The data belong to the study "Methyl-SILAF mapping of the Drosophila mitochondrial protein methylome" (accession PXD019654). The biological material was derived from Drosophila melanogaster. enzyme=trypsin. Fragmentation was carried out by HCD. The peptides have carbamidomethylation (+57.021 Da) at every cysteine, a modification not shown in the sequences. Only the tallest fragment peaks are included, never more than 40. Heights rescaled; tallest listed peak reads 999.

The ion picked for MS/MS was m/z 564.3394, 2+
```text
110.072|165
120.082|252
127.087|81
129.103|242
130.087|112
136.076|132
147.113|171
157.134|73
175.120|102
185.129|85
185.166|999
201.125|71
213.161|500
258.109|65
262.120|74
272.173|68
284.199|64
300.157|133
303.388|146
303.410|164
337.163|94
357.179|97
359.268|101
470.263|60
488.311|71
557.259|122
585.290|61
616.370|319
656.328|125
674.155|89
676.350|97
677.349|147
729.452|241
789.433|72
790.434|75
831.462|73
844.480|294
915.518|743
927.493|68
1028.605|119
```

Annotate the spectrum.
147.113 y1 +K, 359.268 y3 +VI, 488.311 y4 +E, 616.370 y6 +GA, 729.452 y7 +L, 844.480 y8 +D, 915.518 y9 +A, 1028.605 y10 +L, 213.161 b2 +VL, 284.199 b3 +A, 129.103 y1-H2O, 130.087 y1-NH3, 185.166 a2, 157.134 internal-LA-CO, 185.129 internal-LA, 258.109 internal-GAE, 300.157 internal-LAD, 357.179 internal-ADLG

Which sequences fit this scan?
VLADLGAEVIK
Confidence: 0.99

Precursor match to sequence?
Against the calculated m/z of 564.3372, the error is +4.0 ppm.

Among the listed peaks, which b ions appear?
b2 and b3.

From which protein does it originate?
LP04613p (Dmel\CG10877, Q9VDL4), residues 69 to 79.